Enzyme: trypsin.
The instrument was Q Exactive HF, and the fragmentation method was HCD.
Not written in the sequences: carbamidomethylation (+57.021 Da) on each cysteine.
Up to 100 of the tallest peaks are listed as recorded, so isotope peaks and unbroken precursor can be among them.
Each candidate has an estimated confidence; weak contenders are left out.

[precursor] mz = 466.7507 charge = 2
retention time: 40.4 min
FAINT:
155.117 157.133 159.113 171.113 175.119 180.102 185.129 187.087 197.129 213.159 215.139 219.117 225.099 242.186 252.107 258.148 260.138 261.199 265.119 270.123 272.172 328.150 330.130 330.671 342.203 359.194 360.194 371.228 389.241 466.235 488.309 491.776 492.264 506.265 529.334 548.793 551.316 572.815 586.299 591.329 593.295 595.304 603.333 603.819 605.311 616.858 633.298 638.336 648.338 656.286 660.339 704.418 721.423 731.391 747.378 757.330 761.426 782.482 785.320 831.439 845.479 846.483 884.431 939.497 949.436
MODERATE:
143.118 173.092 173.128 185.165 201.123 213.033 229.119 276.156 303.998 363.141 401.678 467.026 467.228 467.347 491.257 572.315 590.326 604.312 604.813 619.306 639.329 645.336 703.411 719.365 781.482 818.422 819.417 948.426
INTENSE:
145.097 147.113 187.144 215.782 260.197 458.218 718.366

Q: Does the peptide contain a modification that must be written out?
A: Nope.

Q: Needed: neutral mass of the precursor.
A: Subtract 1.00728 from the m/z and multiply the result by 2: 931.487 Da.

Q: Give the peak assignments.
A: 147.113: y1, 276.156: y2, 389.241: y3, 488.309: y4, 603.333: y5, 718.366: y6, 831.439: y7, 215.139: b2, 258.148: y2-H2O, 371.228: y3-H2O, 586.299: y5-NH3, 197.129: b2-H2O, 639.329: b6-H2O, 187.144: a2, 719.365: y6 isotope

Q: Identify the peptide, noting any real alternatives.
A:
1) TLDDVIEK | very high, 99%

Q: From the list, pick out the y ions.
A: y1, y2, y3, y4, y5, y6 and y7.